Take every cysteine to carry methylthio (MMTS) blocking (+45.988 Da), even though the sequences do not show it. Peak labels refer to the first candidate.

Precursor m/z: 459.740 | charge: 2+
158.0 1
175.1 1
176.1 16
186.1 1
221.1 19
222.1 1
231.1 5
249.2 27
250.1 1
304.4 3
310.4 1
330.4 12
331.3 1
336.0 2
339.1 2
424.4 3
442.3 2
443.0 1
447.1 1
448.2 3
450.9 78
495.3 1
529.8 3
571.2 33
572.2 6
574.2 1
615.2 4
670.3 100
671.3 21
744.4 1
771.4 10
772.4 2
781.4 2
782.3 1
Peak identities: y3 (424.4); y4 (571.2); y5 (670.3); y6 (771.4); b2 (249.2); b6 (772.4); b2-H2O (231.1); a2 (221.1); p-H2O++ (450.9); y4 iso1 (572.2); y5 iso1 (671.3)
Putative peptide: FTVFNYK, probability 99%
Modifications: none
Chemical formula: C46H63N9O11
Calculated mass: 917.4647 Da
Matched intensity: 82%
Backbone bonds with an ion: 5 of 6
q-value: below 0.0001
Source protein: Isocitrate dehydrogenase [NADP] (BEMITA_LOCUS7222, A0A9P0F4Z7)
Residues: 201-207
Measured neutral mass: 917.465 Da

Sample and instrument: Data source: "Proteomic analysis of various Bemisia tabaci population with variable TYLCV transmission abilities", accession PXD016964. The sample was obtained from Bemisia tabaci. Sample conditions: material: whole adult insects; medium: cotton seedlings. Digested with trypsin. MS used: LTQ Orbitrap Velos. MS2 resolution: low (0.5 m/z tolerance).